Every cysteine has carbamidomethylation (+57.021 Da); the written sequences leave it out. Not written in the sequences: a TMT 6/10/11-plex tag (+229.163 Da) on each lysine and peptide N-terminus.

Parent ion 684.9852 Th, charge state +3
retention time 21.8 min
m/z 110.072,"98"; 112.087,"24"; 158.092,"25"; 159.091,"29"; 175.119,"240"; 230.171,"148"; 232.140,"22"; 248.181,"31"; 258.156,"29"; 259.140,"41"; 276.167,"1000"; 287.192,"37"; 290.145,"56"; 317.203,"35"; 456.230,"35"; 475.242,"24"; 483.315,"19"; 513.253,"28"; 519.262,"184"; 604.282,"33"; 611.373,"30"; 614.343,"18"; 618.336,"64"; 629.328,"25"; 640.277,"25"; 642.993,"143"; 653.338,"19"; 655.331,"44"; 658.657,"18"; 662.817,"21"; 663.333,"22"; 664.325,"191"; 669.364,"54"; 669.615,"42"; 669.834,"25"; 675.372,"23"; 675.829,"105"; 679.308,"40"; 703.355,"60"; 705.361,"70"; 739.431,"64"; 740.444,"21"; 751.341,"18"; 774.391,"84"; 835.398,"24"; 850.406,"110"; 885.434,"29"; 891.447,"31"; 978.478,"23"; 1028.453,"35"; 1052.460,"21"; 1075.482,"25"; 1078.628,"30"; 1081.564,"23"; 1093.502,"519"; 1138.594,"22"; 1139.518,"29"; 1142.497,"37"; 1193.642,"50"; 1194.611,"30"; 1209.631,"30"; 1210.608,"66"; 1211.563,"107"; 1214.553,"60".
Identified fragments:
ion	m/z
imm(H)	110.072
imm(R-NH3)	112.087
y1-NH3	158.092
y1	175.119
cleaved tag	230.171
y7++	456.230
y3	475.242
y8++	513.253
y4	604.282
b10++	640.277
b3	655.331
precursor-NH3+++	679.308
y5	703.355
y6	774.391
b8	1028.453
b9	1142.497
Proposed sequence: YFDGSGGN(deam)NHAVEHYR
Reliability: 85%
Mods: deamidation on N8; Molecular formula: C87[13C]4H126N25[15N]O29; Intensity explained: 21%; Bonds covered: 8 of 15; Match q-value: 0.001; Species: Rattus norvegicus

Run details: Species of origin: Rattus norvegicus. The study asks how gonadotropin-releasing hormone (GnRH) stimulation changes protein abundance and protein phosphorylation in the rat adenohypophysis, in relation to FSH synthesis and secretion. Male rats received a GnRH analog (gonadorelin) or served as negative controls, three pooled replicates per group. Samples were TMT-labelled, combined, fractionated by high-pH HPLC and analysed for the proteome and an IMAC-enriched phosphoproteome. Experimental condition: material: adenohypophysis; multiplexed conditions: negative control and GnRH (gonadorelin) treated. For digestion, trypsin was used. Instrument: Q Exactive HF, HCD.